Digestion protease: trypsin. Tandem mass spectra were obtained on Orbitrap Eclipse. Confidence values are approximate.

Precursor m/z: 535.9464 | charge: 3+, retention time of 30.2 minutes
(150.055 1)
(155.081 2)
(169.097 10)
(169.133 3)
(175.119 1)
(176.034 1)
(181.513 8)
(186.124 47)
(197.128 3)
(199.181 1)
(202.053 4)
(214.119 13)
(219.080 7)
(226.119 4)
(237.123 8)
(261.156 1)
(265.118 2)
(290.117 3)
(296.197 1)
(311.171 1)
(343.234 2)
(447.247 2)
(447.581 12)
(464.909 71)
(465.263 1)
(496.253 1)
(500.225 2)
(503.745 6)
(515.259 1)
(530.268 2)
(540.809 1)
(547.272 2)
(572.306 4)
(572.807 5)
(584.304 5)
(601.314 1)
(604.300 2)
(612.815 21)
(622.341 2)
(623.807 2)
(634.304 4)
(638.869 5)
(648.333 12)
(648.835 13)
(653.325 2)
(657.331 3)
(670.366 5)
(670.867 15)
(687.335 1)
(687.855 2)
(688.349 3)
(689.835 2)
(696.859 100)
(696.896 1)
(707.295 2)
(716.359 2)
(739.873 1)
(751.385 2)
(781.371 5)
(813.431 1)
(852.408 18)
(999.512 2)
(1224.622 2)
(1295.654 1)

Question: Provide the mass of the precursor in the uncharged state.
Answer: 1604.817 Da; that is (m/z − 1.00728) times 3.

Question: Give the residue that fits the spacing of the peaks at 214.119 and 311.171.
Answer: The separation is 97.052, consistent with proline (P) at residue mass 97.053.

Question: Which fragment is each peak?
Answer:
| m/z | ion |
|---|---|
| 261.156 | y2 +NK |
| 657.331 | y7 |
| 813.431 | y8 +R |
| 999.512 | y9 +W |
| 584.304 | y11^2 +PA |
| 1224.622 | y12 +G |
| 612.815 | y12^2 |
| 1295.654 | y13 +A |
| 648.333 | y13^2 |
| 696.859 | y14^2 +P |
| 464.909 | y14^3 |
| 214.119 | b2 +NV |
| 311.171 | b3 +P |
| 604.300 | y12-NH3^2 |
| 688.349 | y14-NH3^2 |
| 186.124 | a2 |
| 530.268 | prec-NH3^3 |
| 155.081 | int(GP) |
| 169.097 | int(PA) |
| 169.133 | int(VP-CO) |
| 197.128 | int(VP) |
| 226.119 | int(PAG) |
| 648.835 | y13^2 13C |

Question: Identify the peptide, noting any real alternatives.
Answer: NVPAGPAWRPGGGQNK - 99%